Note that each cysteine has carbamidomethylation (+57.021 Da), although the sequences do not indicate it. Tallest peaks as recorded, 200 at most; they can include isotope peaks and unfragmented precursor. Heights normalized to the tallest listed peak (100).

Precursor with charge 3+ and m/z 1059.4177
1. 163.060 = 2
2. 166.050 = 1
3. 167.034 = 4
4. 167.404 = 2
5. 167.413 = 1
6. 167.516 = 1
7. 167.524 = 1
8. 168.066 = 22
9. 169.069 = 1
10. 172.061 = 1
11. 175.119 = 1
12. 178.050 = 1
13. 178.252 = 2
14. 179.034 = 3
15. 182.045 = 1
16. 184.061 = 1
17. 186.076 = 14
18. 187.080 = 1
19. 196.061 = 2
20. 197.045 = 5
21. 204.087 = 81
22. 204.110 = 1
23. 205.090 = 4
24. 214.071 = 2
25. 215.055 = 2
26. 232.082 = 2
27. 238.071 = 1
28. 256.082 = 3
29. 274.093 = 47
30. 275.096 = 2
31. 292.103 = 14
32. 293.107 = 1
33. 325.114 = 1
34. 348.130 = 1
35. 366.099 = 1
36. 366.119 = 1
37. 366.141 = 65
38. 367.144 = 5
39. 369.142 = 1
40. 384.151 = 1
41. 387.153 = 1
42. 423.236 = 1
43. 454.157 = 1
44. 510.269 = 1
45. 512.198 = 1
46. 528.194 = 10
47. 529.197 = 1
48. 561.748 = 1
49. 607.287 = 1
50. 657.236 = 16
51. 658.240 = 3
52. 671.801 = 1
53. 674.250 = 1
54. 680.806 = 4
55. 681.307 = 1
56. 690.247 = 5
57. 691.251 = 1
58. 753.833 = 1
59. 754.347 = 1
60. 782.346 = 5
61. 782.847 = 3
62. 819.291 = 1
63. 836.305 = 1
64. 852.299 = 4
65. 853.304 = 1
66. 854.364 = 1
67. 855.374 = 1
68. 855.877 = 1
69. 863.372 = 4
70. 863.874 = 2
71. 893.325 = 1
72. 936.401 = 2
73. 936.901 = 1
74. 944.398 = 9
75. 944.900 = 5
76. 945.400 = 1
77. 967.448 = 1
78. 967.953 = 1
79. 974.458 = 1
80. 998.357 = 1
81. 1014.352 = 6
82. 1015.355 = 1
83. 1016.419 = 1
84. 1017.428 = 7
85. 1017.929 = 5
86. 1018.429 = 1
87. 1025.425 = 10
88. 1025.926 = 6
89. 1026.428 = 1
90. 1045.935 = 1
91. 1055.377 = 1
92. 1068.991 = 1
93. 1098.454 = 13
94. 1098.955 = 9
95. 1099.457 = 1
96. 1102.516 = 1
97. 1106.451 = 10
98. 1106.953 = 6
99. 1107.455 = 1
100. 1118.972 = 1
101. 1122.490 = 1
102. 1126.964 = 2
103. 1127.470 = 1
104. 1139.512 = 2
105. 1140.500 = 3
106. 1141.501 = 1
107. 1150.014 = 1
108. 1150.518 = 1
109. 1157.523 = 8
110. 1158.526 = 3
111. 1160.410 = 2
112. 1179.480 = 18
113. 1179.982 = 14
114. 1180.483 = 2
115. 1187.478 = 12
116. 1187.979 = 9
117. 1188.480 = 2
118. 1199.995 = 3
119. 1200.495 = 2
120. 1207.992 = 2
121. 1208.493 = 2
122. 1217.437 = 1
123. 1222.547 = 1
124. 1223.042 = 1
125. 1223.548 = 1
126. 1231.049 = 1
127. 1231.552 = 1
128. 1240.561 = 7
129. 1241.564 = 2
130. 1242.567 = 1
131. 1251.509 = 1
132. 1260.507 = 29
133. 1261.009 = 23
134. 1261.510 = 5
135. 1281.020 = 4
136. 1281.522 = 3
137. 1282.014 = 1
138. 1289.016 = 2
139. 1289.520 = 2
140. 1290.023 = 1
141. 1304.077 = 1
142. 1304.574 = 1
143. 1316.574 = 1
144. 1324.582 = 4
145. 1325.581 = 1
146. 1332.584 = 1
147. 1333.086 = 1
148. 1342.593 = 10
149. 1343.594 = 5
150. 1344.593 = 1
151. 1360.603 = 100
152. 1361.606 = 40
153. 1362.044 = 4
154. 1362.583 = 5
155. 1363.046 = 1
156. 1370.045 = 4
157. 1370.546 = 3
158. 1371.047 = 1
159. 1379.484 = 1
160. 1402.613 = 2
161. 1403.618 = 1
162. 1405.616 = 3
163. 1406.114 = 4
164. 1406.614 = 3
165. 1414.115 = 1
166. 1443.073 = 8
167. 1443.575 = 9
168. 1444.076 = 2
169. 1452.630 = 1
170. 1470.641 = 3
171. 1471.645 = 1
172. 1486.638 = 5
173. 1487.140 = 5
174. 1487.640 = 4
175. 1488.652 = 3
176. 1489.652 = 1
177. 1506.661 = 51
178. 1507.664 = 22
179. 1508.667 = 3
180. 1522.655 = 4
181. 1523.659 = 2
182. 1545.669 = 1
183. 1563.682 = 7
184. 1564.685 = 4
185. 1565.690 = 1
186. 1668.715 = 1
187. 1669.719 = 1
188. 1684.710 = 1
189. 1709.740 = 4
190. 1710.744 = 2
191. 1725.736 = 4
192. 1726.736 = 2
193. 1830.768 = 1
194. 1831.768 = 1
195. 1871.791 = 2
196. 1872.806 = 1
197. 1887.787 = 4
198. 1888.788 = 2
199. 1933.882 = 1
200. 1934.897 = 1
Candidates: not identified

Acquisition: The biological material was derived from Homo sapiens. Digestion of the proteins employed trypsin. The peptide ions were fragmented by HCD; the mass spectrometer was Orbitrap Fusion Lumos.